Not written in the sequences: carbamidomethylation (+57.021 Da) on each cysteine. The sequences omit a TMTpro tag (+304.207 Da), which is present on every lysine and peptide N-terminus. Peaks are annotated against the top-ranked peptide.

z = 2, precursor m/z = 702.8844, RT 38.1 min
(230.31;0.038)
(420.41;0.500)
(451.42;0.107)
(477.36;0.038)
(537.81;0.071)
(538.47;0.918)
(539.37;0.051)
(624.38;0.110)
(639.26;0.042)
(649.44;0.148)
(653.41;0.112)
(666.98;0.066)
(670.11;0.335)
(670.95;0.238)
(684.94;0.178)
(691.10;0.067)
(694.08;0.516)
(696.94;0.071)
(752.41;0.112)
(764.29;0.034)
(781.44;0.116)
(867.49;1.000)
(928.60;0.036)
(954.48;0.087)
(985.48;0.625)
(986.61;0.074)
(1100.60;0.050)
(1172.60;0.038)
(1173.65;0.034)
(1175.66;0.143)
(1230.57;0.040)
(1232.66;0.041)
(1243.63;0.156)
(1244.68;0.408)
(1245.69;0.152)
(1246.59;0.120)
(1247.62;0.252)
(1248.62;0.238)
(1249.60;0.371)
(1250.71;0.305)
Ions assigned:
  451.42 y1
  538.47 y2
  653.41 y3
  781.44 y4
  928.60 y5
  985.48 y6
  420.41 b1
  477.36 b2
  624.38 b3
  752.41 b4
  867.49 b5
  954.48 b6
  694.08 precursor-18^2
  539.37 y2+i
  986.61 y6+i
Likeliest peptide: DGFQDSK, probability 0.99
Molecular formula: C49[13C]14H99N11[15N]4O20
Explained intensity: 55%
Bond coverage: 6 of 6
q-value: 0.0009
Organism: Homo sapiens
Neutral mass: 1403.754 Da

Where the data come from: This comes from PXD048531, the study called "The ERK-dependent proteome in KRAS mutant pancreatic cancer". The biological source of the sample is Homo sapiens. The sample: material: cultured cells; health: pancreatic ductal adenocarcinoma (KRAS mutant); extract: total peptides (global proteome); multiplexed conditions: SCH772984 1 uM vs vehicle (DMSO), 1 h and 24 h; fraction: 15. enzyme=trypsin. MS instrument: Orbitrap Fusion Lumos | fragmentation: CID. Fragments were measured at unit resolution, so match them within 0.5 m/z.